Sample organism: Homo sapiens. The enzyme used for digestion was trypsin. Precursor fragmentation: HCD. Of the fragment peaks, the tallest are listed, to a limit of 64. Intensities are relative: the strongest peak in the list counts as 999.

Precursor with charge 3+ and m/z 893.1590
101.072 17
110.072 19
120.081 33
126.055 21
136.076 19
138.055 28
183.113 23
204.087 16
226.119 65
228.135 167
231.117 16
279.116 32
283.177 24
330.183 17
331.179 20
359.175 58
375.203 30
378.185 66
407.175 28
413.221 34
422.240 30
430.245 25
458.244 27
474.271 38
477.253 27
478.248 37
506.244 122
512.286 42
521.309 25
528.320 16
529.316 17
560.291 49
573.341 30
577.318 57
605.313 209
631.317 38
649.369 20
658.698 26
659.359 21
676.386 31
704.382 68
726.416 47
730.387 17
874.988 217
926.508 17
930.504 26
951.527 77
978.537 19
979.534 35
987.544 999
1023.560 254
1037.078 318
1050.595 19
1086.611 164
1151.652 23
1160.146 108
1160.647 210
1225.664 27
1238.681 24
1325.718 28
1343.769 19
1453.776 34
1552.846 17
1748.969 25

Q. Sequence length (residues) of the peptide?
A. Its length is 26 residues.

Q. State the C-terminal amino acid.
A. Arginine, R.

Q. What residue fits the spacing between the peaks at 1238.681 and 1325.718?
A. The residue matching the gap of 87.037 is serine (S), residue mass 87.032.

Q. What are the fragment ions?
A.
631.317	y6
730.387	y7
926.508	y9
1023.560	y10
512.286	y10^2
1151.652	y11
1238.681	y12
1325.718	y13
1453.776	y14
1552.846	y15
1748.969	y17
874.988	y17^2
987.544	y19^2
1037.078	y20^2
1086.611	y21^2
1160.146	y22^2
1225.664	y23^2
228.135	b3
359.175	b4
506.244	b5
605.313	b6
704.382	b7
930.504	y18-NH3^2
978.537	y19-H2O^2
101.072	a2
331.179	a4
478.248	a5
577.318	a6
676.386	a7
226.119	internal-PQ
231.117	internal-VM
279.116	internal-MF
378.185	internal-VMF
422.240	internal-VPQP
477.253	internal-VMFV
521.309	internal-PQPVV
649.369	internal-PQPVVQ
120.081	immonium F
1160.647	y22^2 M+1

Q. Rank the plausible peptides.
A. GAVMFVVPQPVVQSSKPPVVSPNGTR - 98%

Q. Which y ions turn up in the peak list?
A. y6, y7, y9, y10, y11, y12, y13, y14, y15, y17, y19, y20, y21, y22 and y23.